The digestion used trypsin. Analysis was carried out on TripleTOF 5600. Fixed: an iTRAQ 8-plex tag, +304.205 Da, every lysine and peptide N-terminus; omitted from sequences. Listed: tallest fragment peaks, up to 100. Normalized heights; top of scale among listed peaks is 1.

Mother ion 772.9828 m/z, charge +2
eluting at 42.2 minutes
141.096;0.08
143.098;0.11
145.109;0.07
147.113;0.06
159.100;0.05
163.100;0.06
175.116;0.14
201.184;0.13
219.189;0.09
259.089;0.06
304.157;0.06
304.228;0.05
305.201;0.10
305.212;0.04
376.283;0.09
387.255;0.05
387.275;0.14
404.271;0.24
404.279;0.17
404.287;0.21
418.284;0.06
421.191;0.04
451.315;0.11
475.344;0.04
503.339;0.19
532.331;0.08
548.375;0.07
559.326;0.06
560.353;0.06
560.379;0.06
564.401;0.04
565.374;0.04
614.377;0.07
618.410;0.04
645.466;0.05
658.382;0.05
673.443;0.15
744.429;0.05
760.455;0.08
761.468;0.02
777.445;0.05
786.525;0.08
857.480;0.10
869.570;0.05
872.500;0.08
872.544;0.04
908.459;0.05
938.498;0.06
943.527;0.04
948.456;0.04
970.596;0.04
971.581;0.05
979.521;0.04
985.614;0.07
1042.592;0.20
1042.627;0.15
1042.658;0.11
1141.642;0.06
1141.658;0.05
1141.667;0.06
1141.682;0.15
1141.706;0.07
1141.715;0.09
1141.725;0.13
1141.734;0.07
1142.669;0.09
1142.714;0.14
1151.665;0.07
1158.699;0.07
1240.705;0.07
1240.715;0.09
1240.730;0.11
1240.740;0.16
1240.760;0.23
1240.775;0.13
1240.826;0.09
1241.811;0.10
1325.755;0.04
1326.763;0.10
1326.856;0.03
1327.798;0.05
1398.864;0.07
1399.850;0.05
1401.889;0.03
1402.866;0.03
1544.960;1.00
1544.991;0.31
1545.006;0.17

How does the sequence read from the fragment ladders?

Given a precursor m/z of 772.9828 and a charge of 2+, the neutral mass equals 1543.951 Da.

y series, read from the C-terminus, starting from water plus a proton (19.018):
y1 175.116: +156.098 = R
y3 387.275: +212.159 = maybe L/I + V; order not shown
y5 559.326: +172.051 = maybe D + G; order not shown
y6 658.382: +99.056 = V
y(n) 985.614: +327.232 = an unassigned stretch
y(n) 1042.627: +57.013 = G
y(n) 1141.706: +99.079 = V
End of the y ladder to MH+: 403.25 = V with the terminal +304.21

b ladder from the N-terminus, baseline proton = 1.007:
b1 404.279: +403.272 = V with the terminal +304.21
b(n) 560.379: +156.100 = maybe R, or G + V; order not shown
b(n) 673.443: +113.064 = L/I
b(n) 786.525: +113.082 = L/I
b(n) 1158.699: +372.174 = tentatively W + W
Spacing between the final b ion and MH+ minus water: 368.25 = an unassigned stretch

The complement of y 658.382 lies 101.06 from b 786.525: T

Together the steps give VVGLLTV<172.051><212.159>R, with each open stretch written as its mass. Any L could be I.

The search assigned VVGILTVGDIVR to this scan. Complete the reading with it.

- GD: calculated 172.048, observed 172.051
- IV: calculated 212.152, observed 212.159
Total: 1543.960 Da calculated, 1543.951 Da from the precursor.

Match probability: 99%
Assigned peaks:
| m/z | ion |
|---|---|
| 175.116 | y1 |
| 305.212 | whole tag |
| 376.283 | a1 |
| 387.275 | y3 |
| 404.279 | b1 |
| 559.326 | y5 |
| 560.379 | b3 |
| 658.382 | y6 |
| 673.443 | b4 |
| 786.525 | b5 |
| 869.570 | b6-18 |
| 985.614 | y9 |
| 1042.627 | y10 |
| 1141.706 | y11 |
| 1158.699 | b9 |
| 1544.960 | precursor |